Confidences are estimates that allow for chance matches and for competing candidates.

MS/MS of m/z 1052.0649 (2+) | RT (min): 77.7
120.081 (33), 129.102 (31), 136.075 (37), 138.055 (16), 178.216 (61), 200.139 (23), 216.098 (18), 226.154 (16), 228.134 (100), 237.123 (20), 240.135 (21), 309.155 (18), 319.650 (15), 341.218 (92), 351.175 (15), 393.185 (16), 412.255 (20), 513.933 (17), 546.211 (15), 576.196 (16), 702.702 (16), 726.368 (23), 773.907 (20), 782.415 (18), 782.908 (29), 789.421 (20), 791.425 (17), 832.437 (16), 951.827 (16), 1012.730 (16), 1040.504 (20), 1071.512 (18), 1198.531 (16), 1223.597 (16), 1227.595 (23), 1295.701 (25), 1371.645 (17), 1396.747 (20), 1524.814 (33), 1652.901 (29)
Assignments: 237.123 = y2 +AF; 228.134 = b2 +IN; 341.218 = b3 +L; 1295.701 = b12; 1396.747 = b13 +T; 1524.814 = b14 +Q; 791.425 = b15^2 +G; 782.415 = b15-H2O^2; 782.908 = b15-NH3^2; 832.437 = b16-NH3^2; 200.139 = a2; 216.098 = NT internal; 412.255 = NLLA internal; 120.081 = immonium F
Peptide candidates: {"INLLAENGRLSNTQGVVSAF": 0.90}
Modified residues: none
Calculated mass: 2102.1120 Da
Matched intensity: 46%
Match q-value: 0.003
Protein match: ATP synthase peripheral stalk subunit OSCP, mitochondrial (ATP5PO, P48047)

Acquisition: Organism: Homo sapiens. The sample: extract: HLA-I bound peptides (immunoprecipitation). No protease was used to prepare these peptides. Instrument and fragmentation method: Orbitrap Fusion Lumos, HCD.